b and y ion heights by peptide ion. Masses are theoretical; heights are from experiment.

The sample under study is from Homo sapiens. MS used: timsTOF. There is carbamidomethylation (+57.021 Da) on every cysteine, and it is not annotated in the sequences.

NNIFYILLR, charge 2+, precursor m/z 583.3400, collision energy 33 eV
288.203	999	y2
342.177	564	b3
401.287	360	y3
489.246	204	b4
514.371	449	y4
652.309	714	b5
677.434	163	y5
824.503	258	y6
937.587	265	y7

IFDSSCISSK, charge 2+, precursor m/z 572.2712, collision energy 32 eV
434.261	305	y4
550.251	732	b5
594.292	420	y5
681.324	366	y6
710.281	374	b6
768.356	999	y7
883.383	420	y8
1030.451	640	y9

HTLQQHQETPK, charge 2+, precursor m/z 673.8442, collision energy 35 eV
239.114	615	b2
345.213	517	y3
352.198	999	b3
480.257	419	b4
602.314	245	y5
608.315	293	b5
739.373	943	y6
745.374	412	b6
867.432	398	y7
873.433	650	b7
995.490	384	y8
1002.475	356	b8
1103.523	503	b9
1108.575	245	y9
1209.622	342	y10

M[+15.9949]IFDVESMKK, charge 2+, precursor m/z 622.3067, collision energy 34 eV
261.127	551	b2
275.208	543	y2
408.195	653	b3
493.280	999	y4
523.222	543	b4
622.291	716	b5
622.323	967	y5
721.391	692	y6
836.418	472	y7
838.365	307	b7
983.487	732	y8
1096.571	283	y9

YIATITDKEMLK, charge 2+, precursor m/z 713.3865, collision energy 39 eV
277.155	999	b2
348.192	550	b3
449.239	321	b4
520.280	199	y4
648.375	133	y5
663.371	306	b6
763.402	336	y6
864.450	357	y7
977.534	306	y8
1035.536	127	b9
1078.581	260	y9
1149.618	199	y10
1262.702	97	y11

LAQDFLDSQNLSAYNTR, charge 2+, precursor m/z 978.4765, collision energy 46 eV
390.210	767	y3
428.214	636	b4
553.273	626	y4
575.282	767	b5
624.310	848	y5
688.366	999	b6
711.342	474	y6
803.393	515	b7
824.426	474	y7
938.469	394	y8
1066.528	242	y9
1132.527	202	b10
1153.560	464	y10
1245.611	979	b11
1268.587	303	y11
1381.671	373	y12
1528.739	91	y13

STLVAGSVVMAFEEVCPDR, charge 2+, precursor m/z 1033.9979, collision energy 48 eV
387.199	619	y3
401.239	879	b4
472.277	739	b5
529.298	803	b6
547.229	879	y4
616.330	250	b7
715.398	608	b8
775.340	597	y6
814.467	402	b9
904.383	999	y7
945.507	597	b10
1016.544	293	b11
1051.451	576	y8
1122.488	130	y9
1253.529	695	y10
1666.756	662	y15

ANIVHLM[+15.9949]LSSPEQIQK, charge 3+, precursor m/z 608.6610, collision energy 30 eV
186.087	433	b2
299.171	574	b3
371.708	850	y6++
388.255	535	y3
398.213	779	b7++
498.271	732	b9++
535.299	496	b5
645.342	338	y11++
645.357	307	y5
648.383	401	b6
713.872	999	y12++
742.409	488	y6
763.406	543	y13++
795.418	480	b7
819.948	747	y14++
829.441	574	y7
839.435	71	b15++
876.969	393	y15++
908.502	252	b8
916.473	409	y8
995.534	165	b9
1029.557	629	y9
1082.566	322	b10
1289.677	79	y11

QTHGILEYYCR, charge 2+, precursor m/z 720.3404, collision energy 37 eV
335.150	570	y2
367.172	540	b3
498.213	481	y3
537.278	518	b5
650.362	200	b6
661.276	444	y4
779.405	333	b7
790.319	762	y5
903.403	451	y6
1016.487	629	y7
1073.508	999	y8
1210.567	281	y9

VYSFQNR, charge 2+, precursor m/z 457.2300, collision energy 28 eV
289.162	71	y2
417.220	87	y3
564.289	150	y4
651.321	999	y5
739.341	95	b6
814.384	260	y6

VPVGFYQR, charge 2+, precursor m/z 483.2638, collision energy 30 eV
303.178	385	y2
466.241	218	y3
613.309	276	y4
670.331	999	y5
769.399	484	y6
866.452	348	y7

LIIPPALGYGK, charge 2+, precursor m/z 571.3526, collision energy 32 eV
367.198	358	y3
608.340	293	y6
705.393	318	y7
802.446	999	y8
915.530	207	y9